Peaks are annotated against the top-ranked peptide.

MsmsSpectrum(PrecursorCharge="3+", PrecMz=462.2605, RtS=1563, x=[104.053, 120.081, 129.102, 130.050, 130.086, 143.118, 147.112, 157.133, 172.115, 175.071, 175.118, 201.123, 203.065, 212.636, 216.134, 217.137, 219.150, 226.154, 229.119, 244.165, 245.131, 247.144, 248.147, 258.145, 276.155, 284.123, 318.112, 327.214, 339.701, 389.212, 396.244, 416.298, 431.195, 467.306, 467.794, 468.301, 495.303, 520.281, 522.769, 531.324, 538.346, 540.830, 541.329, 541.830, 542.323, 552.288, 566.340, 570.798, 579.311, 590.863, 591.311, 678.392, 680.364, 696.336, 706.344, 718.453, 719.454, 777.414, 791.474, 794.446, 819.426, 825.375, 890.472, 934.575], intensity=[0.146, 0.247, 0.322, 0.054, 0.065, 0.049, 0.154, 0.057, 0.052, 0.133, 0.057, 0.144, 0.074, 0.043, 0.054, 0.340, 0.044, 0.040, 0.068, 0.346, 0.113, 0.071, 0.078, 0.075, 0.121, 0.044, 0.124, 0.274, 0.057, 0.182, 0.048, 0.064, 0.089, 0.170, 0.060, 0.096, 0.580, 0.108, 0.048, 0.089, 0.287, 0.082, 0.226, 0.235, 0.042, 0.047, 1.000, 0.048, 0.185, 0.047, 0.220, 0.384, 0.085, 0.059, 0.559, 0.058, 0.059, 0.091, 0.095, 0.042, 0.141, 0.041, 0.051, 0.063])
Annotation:
y(1) +K 147.112
y(2) +E 276.155
y(4) +MI 520.281
y(5) +A 591.311
y(6) +D 706.344
y(7) +L 819.426
y(8) +A 890.472
b(3) +RVA 327.214
b(4)²⁺ +P 212.636
b(5) +A 495.303
b(6) +A 566.340
b(8) +LD 794.446
y(1)-H2O 129.102
y(1)-NH3 130.086
y(2)-H2O 258.145
b(2)-NH3²⁺ 120.081
b(8)-NH3²⁺ 389.212
a(5) 467.306
a(6) 538.346
int. LD-CO 201.123
int. MI-CO 217.137
int. LD 229.119
int. MI 245.131
int. DAM 318.112
int. LDAM 431.195
imm M 104.053
Proposed peptide: RVAPAALDAMIEK
Match probability: 0.99
Also possible: -
PTMs: none
Calculated monoisotopic mass: 1383.7544 Da
Mass error: +3.8 ppm
Share of listed intensity explained: 62%
Bond coverage: 9 of 12
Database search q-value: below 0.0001
From protein: ABC transporter related (Amuc_0335, B2UMW8)
Taxon: Akkermansia muciniphila

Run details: The specimen is from Akkermansia muciniphila ATCC BAA-835. Sample conditions: strain: MucT (ATCC BAA-835); material: cells; medium: basal medium; treatment: vehicle control; time: 21 h. The protein sample was treated with trypsin for digestion. Spectra were recorded on Orbitrap Exploris 480 using HCD fragmentation.